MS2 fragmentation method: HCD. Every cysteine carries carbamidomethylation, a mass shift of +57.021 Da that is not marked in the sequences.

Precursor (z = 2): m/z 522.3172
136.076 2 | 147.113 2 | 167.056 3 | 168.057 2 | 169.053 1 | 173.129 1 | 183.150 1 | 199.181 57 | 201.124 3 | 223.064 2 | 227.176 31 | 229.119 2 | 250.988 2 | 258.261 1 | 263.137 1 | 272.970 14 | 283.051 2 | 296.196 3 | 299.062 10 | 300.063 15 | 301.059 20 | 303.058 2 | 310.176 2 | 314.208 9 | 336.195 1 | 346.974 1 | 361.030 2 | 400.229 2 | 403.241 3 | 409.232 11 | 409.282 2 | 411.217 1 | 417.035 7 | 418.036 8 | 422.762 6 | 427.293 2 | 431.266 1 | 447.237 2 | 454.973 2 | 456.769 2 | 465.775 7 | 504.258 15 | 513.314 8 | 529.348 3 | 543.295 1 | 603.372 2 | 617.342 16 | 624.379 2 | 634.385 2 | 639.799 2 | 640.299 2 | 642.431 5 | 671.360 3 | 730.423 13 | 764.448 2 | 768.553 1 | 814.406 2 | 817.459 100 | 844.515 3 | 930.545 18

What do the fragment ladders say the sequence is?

The 2+ precursor ion, m/z 522.3172, has neutral mass 1042.620 Da.

y ladder as read from the C-terminus, with water plus a proton (19.018) as the base:
y1 147.113: +128.095 = K
y2 310.176: +163.063 = Y
y3 447.237: +137.061 = H
y4 504.258: +57.021 = G
y5 617.342: +113.084 = L/I
y6 730.423: +113.081 = L/I
y7 817.459: +87.036 = S
y8 930.545: +113.086 = L/I
Spacing between the final y ion and MH+: 113.08 = L/I

With a proton (1.007) as the starting point, the b ladder from the N-terminus reads:
b2 227.176: +226.169 = a gap consistent with L/I + L/I
b3 314.208: +87.032 = S
b4 427.293: +113.085 = L/I

The spectrum matches ILSLLGHYK, whose calculated mass is 1042.618 Da. Note that the steps do not separate L from I.

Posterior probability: 99%
Peak identities: y1 147.113; y2 310.176; y3 447.237; y4 504.258; y5 617.342; y6 730.423; y7 817.459; y7++ 409.232; y8 930.545; y8++ 465.775; b2 227.176; b3 314.208; b4 427.293; y7-H2O++ 400.229; y8-H2O++ 456.769; b3-H2O 296.196; b4-H2O 409.282; a2 199.181; precursor-H2O++ 513.314; internal-LS-CO 173.129; internal-LS 201.124; immonium Y 136.076